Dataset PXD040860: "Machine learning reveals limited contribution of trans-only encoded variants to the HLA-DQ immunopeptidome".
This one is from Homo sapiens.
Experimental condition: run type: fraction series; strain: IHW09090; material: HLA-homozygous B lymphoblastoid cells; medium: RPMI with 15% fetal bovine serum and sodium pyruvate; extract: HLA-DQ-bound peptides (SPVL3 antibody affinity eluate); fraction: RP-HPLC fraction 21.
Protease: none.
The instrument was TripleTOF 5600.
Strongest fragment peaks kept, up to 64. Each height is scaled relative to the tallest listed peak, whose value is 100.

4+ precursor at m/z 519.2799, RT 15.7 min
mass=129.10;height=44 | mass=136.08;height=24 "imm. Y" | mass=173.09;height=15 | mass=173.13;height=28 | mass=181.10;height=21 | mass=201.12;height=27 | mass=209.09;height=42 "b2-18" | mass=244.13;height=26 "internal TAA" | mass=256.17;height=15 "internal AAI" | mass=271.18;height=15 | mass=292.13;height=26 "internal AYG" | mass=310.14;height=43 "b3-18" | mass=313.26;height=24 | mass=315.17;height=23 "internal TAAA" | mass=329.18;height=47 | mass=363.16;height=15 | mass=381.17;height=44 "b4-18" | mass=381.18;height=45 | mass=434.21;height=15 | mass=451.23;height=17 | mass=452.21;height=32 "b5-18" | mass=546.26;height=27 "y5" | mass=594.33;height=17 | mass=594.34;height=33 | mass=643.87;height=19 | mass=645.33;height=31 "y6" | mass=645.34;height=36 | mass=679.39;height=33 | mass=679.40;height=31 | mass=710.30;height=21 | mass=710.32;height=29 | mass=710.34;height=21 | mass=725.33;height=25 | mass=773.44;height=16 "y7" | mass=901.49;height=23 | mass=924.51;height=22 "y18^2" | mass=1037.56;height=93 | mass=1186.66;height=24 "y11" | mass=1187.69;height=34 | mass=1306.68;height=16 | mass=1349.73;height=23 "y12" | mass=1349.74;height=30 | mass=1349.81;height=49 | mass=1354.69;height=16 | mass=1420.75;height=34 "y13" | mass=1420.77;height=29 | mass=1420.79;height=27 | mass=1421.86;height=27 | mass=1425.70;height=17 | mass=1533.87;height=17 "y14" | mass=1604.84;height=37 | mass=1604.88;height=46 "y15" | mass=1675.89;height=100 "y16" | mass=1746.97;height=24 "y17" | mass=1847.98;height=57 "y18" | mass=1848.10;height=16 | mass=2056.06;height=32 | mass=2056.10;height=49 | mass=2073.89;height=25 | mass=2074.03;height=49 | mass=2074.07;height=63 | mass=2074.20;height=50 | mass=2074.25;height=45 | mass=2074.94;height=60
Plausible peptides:
  EPTAAAIAYGLDKKVGAERN (99%)
Intensity explained: 34%
Cleavages seen: 11 of 19
From protein: Heat shock cognate 71 kDa protein (HSPA8, P11142)
Observed mass: 2073.090 Da
Order not shown by the fragments: E1-P2, G10-K13, G16-N20